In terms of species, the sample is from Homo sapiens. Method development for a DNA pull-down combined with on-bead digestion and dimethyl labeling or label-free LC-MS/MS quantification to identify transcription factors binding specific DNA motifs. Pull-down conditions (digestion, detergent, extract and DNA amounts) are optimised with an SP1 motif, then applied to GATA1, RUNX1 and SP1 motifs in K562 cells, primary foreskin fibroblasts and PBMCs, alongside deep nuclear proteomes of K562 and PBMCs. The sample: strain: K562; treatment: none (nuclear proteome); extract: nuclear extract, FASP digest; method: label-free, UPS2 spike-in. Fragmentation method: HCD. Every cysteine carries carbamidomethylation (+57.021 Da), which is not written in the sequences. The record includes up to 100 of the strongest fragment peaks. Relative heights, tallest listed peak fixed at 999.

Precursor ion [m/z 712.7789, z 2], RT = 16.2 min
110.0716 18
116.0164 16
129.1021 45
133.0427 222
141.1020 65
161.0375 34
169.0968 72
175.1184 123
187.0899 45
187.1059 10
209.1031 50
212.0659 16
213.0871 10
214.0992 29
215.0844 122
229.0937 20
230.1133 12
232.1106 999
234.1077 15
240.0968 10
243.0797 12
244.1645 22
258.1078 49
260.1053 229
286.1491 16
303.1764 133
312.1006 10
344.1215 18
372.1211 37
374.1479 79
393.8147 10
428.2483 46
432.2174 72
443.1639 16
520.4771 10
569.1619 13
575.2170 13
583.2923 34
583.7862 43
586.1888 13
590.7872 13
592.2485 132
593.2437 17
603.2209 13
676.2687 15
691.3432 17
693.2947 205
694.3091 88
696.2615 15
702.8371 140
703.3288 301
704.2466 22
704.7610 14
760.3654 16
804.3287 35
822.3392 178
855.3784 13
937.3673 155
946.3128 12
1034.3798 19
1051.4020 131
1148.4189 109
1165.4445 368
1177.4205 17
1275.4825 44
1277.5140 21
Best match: CVNNDETCEQR - secure
Formula: C52H85N19O24S2; Error: -1.7 ppm; Matched intensity: 68%; Bond coverage: 9 of 10; From protein: Complement C5 (C5, P01031); Location: 704-714; Species: Homo sapiens; Order not shown by the fragments: C1-V2
Matched peaks: a1 = 133.0427; y1 = 175.1184; int. NN = 229.0937; int. EQ-CO = 230.1133; a2 = 232.1106; int. EQ-H2O = 240.0968; int. EQ = 258.1078; b2 = 260.1053; y2-NH3 = 286.1491; y2 = 303.1764; int. NND = 344.1215; b3 = 374.1479; y3 = 432.2174; y4-NH3 = 575.2170; b5-NH3 = 586.1888; y4 = 592.2485; b5 = 603.2209; y5-NH3 = 676.2687; y5 = 693.2947; y6-H2O = 804.3287; y6 = 822.3392; y7 = 937.3673; y8-NH3 = 1034.3798; y8 = 1051.4020; y9-NH3 = 1148.4189; y9 = 1165.4445